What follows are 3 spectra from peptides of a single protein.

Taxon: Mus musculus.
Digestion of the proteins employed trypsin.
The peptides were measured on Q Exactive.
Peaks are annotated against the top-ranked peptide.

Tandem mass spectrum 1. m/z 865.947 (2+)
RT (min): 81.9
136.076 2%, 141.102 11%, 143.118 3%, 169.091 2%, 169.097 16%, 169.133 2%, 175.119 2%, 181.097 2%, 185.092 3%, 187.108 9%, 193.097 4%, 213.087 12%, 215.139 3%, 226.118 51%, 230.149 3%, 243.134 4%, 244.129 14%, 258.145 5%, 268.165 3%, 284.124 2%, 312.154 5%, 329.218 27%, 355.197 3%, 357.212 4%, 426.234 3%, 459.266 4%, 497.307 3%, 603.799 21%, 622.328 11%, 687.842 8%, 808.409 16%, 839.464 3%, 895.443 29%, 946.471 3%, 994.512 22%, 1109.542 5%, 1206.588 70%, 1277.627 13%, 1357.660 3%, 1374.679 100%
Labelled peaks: 136.08 imm(Y), 169.10 b2-H2O, 175.12 y1, 185.09 PD-CO internal, 187.11 b2, 213.09 PD internal, 226.12 b3-H2O, 244.13 b3, 258.15 SGL internal, 268.17 GLP internal, 284.12 APD internal, 312.15 PDV internal, 329.22 a4, 355.20 SGLP internal, 357.21 b4, 459.27 y4, 603.80 y10++, 622.33 y5, 687.84 y12++, 808.41 y6, 895.44 y7, 994.51 y8, 1206.59 y10, 1277.63 y11, 1357.66 y12-NH3, 1374.68 y12
Putative peptide: VSGLPAPDVSWYLNGR
Conf.: secure

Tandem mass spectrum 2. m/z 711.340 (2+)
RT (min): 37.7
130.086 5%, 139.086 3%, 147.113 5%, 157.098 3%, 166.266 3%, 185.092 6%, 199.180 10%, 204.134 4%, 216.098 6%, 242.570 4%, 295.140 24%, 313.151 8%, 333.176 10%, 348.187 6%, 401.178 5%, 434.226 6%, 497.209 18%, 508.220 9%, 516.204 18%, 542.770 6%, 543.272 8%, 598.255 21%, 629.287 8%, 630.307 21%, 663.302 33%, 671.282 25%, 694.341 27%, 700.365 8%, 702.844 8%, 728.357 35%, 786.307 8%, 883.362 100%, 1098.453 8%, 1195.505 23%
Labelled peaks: 130.09 y1-NH3, 147.11 y1, 157.10 PS-CO internal, 185.09 PS internal, 199.18 a2, 216.10 SQ internal, 295.14 PSQ-H2O internal, 313.15 PSQ internal, 348.19 y3, 497.21 y8-H2O++, 508.22 y4, 598.26 y10++, 671.28 y5, 786.31 y6, 883.36 y7, 1098.45 y9, 1195.51 y10
Putative peptide: ILPSQPDYC(cam)NSK
Conf.: secure

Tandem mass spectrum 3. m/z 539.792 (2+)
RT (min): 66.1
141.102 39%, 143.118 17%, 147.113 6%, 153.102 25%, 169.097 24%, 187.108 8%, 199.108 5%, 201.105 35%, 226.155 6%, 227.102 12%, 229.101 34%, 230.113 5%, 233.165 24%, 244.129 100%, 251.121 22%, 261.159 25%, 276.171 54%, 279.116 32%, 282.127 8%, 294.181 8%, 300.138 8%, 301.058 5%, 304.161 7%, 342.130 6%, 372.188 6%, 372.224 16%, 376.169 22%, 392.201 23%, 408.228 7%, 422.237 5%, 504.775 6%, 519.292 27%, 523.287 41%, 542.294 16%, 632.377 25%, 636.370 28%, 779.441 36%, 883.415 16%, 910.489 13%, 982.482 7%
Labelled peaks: 141.10 a2, 169.10 b2, 227.10 y2-NH3, 244.13 y2, 282.13 b3-H2O, 300.14 b3, 372.22 y3, 376.17 PMF internal, 392.20 MFI internal, 408.23 FIF internal, 519.29 y4, 632.38 y5, 779.44 y6, 910.49 y7
Putative peptide: APMFIFKPQ
Conf.: secure

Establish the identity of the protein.
Myotilin (Myot, Q9JIF9).

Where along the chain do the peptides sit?
ILPSQPDYCNSK (99-110), VSGLPAPDVSWYLNGR (271-286), APMFIFKPQ (346-354).

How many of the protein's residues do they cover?
Coverage 7% (37/496 residues).